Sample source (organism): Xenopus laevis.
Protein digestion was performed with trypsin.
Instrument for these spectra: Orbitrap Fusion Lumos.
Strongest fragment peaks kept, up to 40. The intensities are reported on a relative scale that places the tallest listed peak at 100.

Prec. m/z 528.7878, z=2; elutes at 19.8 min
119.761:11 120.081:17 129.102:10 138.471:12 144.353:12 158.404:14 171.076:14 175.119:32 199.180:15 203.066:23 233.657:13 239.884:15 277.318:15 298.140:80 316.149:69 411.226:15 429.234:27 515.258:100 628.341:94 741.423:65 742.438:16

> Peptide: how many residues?
Number of residues: 9.

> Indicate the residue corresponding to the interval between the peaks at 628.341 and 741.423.
A difference of 113.082 is observed; it matches leucine or isoleucine (L/I), residue mass 113.084.

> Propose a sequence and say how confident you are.
1) DSLILPQDR - 0.99

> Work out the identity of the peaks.
175.119 y1
515.258 y4
628.341 y5
741.423 y6
203.066 b2
316.149 b3
429.234 b4
298.140 b3-H2O
411.226 b4-H2O

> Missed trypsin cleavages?
No.

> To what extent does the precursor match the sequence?
The mass error is -0.1 ppm, as the calculated m/z is 528.7878.